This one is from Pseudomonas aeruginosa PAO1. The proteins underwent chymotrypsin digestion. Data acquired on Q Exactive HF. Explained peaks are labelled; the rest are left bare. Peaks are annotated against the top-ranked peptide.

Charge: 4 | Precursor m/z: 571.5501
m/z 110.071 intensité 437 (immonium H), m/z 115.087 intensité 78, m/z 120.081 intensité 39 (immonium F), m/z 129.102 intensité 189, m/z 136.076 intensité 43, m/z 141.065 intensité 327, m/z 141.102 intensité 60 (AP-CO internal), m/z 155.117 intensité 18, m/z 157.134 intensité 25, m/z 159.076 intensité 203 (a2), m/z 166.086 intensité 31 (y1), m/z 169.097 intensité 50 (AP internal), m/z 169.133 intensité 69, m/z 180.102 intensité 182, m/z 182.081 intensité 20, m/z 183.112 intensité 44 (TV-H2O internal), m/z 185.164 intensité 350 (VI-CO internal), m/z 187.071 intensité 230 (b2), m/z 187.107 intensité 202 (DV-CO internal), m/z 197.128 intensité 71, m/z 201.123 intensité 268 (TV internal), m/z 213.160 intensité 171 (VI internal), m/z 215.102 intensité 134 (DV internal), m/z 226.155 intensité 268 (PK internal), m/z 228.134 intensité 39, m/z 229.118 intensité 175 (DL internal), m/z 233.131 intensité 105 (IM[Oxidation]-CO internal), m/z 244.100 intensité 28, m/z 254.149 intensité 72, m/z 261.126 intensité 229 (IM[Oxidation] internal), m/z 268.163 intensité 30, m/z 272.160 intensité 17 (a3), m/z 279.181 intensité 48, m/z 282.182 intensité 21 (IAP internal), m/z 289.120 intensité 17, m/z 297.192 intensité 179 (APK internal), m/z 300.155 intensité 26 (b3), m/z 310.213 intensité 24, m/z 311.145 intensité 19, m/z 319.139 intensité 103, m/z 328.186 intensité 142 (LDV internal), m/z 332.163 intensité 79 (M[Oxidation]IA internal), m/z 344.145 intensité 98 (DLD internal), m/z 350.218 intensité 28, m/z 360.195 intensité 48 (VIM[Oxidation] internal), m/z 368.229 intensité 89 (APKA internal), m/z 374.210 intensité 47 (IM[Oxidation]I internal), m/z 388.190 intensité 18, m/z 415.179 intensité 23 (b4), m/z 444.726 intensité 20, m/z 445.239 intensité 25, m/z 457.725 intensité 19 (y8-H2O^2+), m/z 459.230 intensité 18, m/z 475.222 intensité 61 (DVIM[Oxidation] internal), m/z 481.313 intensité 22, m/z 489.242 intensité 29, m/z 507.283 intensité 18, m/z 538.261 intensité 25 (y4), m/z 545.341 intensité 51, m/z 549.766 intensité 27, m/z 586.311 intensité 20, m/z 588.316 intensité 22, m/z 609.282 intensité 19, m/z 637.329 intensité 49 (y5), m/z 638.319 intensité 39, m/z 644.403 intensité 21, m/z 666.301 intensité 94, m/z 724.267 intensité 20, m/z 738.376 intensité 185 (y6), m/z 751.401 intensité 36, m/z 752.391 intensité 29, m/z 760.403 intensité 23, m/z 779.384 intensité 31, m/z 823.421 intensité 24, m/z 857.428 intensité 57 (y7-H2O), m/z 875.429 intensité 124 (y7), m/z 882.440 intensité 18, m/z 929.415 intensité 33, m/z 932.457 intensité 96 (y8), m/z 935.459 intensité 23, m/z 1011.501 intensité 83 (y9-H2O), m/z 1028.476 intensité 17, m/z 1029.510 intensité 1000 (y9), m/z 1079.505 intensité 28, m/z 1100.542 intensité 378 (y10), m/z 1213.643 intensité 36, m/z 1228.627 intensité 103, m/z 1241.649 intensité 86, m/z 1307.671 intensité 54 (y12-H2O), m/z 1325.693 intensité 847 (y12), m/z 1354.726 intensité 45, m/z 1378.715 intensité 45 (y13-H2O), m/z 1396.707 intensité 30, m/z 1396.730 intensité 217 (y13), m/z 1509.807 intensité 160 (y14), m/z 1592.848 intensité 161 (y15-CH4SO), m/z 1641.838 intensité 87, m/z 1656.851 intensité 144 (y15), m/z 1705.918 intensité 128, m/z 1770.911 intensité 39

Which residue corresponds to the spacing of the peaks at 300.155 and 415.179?
Delta = 115.024; match: aspartate (D) (residue mass 115.027).

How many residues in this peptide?
Length: 21 residues.

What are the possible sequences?
  ADLDVIM[Oxidation]IAPKAPGHTVRSEF	very strong

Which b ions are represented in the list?
b2, b3 and b4.

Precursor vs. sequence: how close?
The theoretical value, m/z 571.5505, yields a relative error of -0.7 ppm.